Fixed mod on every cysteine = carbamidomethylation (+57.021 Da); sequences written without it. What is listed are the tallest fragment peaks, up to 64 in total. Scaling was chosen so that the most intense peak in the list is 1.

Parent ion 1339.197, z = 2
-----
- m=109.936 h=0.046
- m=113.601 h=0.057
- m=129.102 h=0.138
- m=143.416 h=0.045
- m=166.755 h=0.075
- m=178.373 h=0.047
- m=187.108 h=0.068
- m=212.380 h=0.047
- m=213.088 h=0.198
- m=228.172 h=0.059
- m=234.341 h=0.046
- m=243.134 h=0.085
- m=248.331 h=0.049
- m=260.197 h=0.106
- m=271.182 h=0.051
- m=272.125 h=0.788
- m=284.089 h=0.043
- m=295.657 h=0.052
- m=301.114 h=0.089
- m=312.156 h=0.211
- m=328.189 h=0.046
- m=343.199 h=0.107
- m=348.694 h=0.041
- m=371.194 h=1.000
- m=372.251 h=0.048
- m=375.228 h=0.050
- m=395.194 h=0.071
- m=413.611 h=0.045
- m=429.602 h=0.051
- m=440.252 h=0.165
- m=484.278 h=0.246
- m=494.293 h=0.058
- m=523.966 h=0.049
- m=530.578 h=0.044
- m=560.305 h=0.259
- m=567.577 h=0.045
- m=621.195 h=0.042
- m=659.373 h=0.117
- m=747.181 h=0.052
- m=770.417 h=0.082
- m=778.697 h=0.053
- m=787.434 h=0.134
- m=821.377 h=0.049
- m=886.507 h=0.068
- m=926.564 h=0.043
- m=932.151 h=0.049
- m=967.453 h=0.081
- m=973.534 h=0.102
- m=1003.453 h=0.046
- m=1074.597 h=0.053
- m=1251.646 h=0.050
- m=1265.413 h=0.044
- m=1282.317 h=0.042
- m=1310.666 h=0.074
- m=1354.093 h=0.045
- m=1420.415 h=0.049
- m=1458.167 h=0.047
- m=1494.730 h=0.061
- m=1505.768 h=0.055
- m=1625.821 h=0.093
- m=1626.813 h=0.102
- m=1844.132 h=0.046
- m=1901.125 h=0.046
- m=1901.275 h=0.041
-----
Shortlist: {"[+43.0058]-DLVIEPDVKPAFSSYSVQVGQDLK": "firm, 99%"}
Modifications: carbamylation on the N-terminus; Calculated monoisotopic mass: 2676.3647 Da; Matched intensity: 67%; Cleavages seen: 12 of 23; Source protein: Titin (TTN, Q8WZ42); Neutral mass: 2676.379 Da; Stretches of unproven order: D1-L2, E5-K9, P10-F12, S13-Y15, G20-Q21, L23-K24
Annotated peaks: 129.10 [y1-H2O] | 187.11 [int SV] | 213.09 [int PD] | 228.17 [int VK] | 243.13 [int IE] | 260.20 [y2] | 272.13 [b2] | 301.11 [int GQD] | 312.16 [int PDV] | 343.20 [a3] | 371.19 [b3] | 375.23 [y3] | 440.25 [int PDVK] | 484.28 [b4] | 560.31 [y5] | 659.37 [y6] | 787.43 [y7] | 886.51 [y8] | 973.53 [y9] | 1310.67 [y12] | 1625.82 [y15] | 1626.81 [y15 iso1]

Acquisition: The origin of the sample is Homo sapiens. Conditions of this sample: clinical group: histologically normal; time: adult; material: heart; extract: basic reversed-phase peptide fractionation; method: basic reversed-phase fractionation, LTQ Orbitrap Velos; fraction: 26. Digested with trypsin. For these spectra the fragmentation method was HCD.